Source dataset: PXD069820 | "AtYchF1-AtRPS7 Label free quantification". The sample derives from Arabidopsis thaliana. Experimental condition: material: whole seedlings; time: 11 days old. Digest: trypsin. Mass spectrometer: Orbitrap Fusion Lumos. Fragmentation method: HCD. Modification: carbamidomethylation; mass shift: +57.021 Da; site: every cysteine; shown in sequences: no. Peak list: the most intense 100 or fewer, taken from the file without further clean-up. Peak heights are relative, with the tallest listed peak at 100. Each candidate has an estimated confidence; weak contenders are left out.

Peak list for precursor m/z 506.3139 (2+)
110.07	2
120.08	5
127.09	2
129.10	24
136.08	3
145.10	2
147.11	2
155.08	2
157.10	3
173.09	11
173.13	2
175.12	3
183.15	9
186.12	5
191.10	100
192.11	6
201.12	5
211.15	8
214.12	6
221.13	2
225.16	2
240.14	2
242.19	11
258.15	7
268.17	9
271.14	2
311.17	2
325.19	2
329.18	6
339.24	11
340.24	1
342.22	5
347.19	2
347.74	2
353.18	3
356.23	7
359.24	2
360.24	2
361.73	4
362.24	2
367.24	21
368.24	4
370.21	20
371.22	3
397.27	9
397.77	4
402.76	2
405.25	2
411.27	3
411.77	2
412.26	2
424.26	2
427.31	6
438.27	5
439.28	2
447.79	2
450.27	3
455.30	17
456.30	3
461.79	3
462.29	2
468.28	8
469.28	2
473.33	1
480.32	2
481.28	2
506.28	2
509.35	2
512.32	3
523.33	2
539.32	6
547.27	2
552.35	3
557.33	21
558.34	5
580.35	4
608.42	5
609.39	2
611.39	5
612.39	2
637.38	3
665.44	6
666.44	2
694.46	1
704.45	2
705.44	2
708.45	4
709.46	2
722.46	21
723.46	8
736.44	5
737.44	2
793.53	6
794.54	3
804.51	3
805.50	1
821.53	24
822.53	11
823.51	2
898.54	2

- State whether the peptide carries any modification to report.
  No, none to report.

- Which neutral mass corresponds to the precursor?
  A neutral mass of 1010.613 Da follows from (m/z − 1.00728) × 2.

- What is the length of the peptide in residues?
  A total of 10 residues.

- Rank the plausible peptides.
  LKNVPIGVTA (very high, 99%)

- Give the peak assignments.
  129.10 -> int(GV-28); 157.10 -> int(GV); 173.09 -> y2-18; 173.13 -> int(VT-28); 183.15 -> int(PI-28); 186.12 -> int(NV-28); 191.10 -> y2; 192.11 -> y2 isotope; 201.12 -> int(VT); 211.15 -> int(PI); 214.12 -> int(NV); 225.16 -> b2-17; 240.14 -> int(GVT-18); 242.19 -> b2; 258.15 -> int(GVT); 268.17 -> b5-17^2+; 311.17 -> int(NVP); 329.18 -> y4-18; 342.22 -> int(KNV); 347.19 -> y4; 356.23 -> b3; 361.73 -> b7^2+; 362.24 -> b7^2+ isotope; 367.24 -> int(VPIG); 368.24 -> int(VPIG) isotope; 402.76 -> b8-17^2+; 411.27 -> b8^2+; 411.77 -> b8^2+ isotope; 424.26 -> int(NVPI); 427.31 -> a4; 438.27 -> b4-17; 439.28 -> b4-17 isotope; 455.30 -> b4; 456.30 -> b4 isotope; 461.79 -> b9^2+; 462.29 -> b9^2+ isotope; 468.28 -> int(PIGVT); 469.28 -> int(PIGVT) isotope; 539.32 -> y6-18; 552.35 -> b5; 557.33 -> y6; 558.34 -> y6 isotope; 665.44 -> b6; 666.44 -> b6 isotope; 694.46 -> a7; 704.45 -> b7-18; 705.44 -> b7-17; 722.46 -> b7; 723.46 -> b7 isotope; 793.53 -> a8; 794.54 -> a8 isotope; 804.51 -> b8-17; 805.50 -> b8-17 isotope; 821.53 -> b8; 822.53 -> b8 isotope; 898.54 -> y9